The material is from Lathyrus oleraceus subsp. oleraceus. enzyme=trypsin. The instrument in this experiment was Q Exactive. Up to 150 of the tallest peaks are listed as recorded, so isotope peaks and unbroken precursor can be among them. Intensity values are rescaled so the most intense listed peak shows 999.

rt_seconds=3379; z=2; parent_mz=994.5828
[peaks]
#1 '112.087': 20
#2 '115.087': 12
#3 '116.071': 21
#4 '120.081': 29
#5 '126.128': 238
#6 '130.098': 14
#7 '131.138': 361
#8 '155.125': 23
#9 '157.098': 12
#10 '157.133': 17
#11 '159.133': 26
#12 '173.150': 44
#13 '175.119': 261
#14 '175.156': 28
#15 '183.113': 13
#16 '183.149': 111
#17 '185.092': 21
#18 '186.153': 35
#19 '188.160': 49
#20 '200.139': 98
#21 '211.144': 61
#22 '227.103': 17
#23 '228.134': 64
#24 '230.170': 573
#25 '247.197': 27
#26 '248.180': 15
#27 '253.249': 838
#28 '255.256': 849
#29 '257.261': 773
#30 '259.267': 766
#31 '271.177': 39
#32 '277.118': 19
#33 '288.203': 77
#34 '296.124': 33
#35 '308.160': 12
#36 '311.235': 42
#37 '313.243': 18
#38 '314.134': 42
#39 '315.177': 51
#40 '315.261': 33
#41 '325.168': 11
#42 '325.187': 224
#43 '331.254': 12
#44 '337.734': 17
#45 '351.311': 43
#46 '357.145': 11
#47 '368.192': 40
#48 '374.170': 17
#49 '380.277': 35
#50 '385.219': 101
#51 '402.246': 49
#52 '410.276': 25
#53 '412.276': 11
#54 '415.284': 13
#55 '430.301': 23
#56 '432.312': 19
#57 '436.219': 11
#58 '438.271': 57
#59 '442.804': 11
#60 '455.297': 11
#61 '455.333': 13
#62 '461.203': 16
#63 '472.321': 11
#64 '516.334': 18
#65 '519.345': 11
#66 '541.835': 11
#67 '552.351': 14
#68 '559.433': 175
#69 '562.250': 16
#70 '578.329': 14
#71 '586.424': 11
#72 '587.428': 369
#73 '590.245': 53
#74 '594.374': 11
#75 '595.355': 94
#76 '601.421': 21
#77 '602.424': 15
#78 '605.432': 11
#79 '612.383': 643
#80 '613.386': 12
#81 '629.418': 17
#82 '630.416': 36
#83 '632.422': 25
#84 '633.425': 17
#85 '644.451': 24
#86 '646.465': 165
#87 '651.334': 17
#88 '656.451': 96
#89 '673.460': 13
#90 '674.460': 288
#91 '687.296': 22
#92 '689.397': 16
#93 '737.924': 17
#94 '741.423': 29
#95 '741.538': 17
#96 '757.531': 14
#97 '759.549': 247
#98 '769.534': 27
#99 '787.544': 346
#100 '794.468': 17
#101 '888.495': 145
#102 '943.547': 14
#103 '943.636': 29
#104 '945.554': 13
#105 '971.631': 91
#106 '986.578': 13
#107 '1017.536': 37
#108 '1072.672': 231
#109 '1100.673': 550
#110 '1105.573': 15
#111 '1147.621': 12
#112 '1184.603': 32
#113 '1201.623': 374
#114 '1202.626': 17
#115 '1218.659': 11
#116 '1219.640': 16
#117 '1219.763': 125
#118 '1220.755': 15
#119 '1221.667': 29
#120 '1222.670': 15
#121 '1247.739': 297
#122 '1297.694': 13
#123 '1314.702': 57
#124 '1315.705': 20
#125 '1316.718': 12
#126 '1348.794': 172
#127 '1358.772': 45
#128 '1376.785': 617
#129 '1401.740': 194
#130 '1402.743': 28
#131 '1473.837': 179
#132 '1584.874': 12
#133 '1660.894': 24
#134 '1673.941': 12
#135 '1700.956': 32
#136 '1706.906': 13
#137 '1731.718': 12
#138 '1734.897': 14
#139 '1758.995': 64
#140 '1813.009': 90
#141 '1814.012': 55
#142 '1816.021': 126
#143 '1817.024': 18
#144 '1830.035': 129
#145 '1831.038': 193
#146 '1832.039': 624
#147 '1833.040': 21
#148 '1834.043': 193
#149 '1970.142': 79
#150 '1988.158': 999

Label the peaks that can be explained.
175.12	y1
288.20	y2
402.25	y3
612.38	y5
741.42	y6
888.50	y7
1017.54	y8
1201.62	y10
1314.70	y11
1401.74	y12
587.43	b1
674.46	b2
787.54	b3
971.63	b5
1100.67	b6
1247.74	b7
1376.79	b8
1473.84	b9
1700.96	b11
271.18	y2-17
385.22	y3-17
595.36	y5-17
1184.60	y10-17
656.45	b2-18
769.53	b3-18
541.84	b6-18(2+)
1358.77	b8-18
559.43	a1
646.47	a2
759.55	a3
943.64	a5
1072.67	a6
1348.79	a8
1988.16	prec
296.12	int(PSE-18)
314.13	int(PSE)
325.19	int(PIN)
374.17	int(FEP)
438.27	int(PINL)
461.20	int(PSEF)
590.25	int(PSEFE)
687.30	int(PSEFEP)
112.09	R-17 immonium
120.08	F immonium
230.17	cleaved tag
126.13	reporter ion
131.14	reporter ion
613.39	y5 iso1
1202.63	y10 iso1
1315.71	y11 iso1
1316.72	y11 iso2
1402.74	y12 iso1

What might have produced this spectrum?
(+229.16)-K(+229.16)SLPSEFEPINLR
Chance of being right: 0.99

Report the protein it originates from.
Cvc protein (cvc, B0BCJ6), residues 422 to 434 (other genes whose proteins hold it: 1).

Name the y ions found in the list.
y1, y2, y3, y5, y6, y7, y8, y10, y11 and y12.